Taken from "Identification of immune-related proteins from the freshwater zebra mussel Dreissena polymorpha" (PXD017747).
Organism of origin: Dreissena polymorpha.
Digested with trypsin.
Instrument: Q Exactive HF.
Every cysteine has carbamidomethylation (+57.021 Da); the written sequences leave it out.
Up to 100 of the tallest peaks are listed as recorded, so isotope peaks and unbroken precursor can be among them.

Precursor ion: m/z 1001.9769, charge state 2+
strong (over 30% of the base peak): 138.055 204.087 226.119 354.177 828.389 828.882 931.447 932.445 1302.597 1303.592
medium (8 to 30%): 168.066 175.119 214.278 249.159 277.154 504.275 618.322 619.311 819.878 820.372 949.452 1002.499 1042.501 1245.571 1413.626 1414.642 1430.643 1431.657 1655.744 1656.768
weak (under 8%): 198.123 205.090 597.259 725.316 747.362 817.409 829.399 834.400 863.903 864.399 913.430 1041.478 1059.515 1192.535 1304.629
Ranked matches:
1. YLAPQQGGEQPSGADTVER	99%
Modifications: none | Formula: C84H131N25O32 | Calculated mass: 2001.9392 Da | Precursor mass error: +0.0 ppm | Intensity explained: 71% | Bond coverage: 12 of 18 | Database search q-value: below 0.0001 | From protein: General vesicular transport factor p115 (DPMN_035638, A0A9D4M7N3) | Residues: 7-25 | Observed mass: 2001.939 Da | Order not fixed by the main ion series: Y1-L2, P4-Q5, G8-E9, G13-A14, T16-E18
Fragment matches: 175.12 y1, 198.12 internal-PQ-CO, 226.12 internal-PQ, 249.16 a2, 277.15 b2, 354.18 internal-PQQ, 504.28 y4, 597.26 internal-PQQGGE, 619.31 y5, 747.36 y7, 819.88 y16-NH3 2+, 820.37 y16-NH3 2+ iso1, 828.39 y16 2+, 834.40 y8, 863.90 y17 2+, 864.40 y17 2+ iso1, 913.43 y9-H2O, 931.45 y9, 932.45 y9 iso1, 1041.48 y10-H2O, 1042.50 y10-NH3, 1059.52 y10, 1245.57 y12, 1302.60 y13, 1303.59 y13 iso1, 1413.63 y14-NH3, 1430.64 y14, 1431.66 y14 iso1, 1655.74 y16